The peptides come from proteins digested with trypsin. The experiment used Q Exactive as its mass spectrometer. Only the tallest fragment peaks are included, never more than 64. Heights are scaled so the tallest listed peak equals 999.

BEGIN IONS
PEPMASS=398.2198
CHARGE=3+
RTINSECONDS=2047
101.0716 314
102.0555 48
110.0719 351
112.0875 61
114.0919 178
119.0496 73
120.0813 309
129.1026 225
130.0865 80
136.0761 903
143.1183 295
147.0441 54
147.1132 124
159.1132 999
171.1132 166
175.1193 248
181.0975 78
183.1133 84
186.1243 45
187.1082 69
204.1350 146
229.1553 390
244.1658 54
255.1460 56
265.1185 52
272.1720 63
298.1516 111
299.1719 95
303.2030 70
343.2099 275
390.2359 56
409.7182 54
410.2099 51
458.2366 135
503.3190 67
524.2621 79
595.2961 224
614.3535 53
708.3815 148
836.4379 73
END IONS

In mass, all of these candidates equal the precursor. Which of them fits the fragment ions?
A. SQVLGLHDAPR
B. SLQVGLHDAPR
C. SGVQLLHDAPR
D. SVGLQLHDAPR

SVGLQLHDAPR, labeled D.

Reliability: confident, 99%
Ion assignments: {"101.0716": "Q immonium", "110.0719": "H immonium", "112.0875": "R-NH3 immonium", "143.1183": "internal-GL-CO", "159.1132": "a2", "171.1132": "internal-GL", "175.1193": "y1", "187.1082": "b2", "255.1460": "y2-NH3", "272.1720": "y2", "298.1516": "y5^2+", "299.1719": "internal-GLQ", "343.2099": "y3", "409.7182": "y7-H2O^2+", "410.2099": "y7-NH3^2+", "458.2366": "y4", "595.2961": "y5", "708.3815": "y6", "836.4379": "y7"}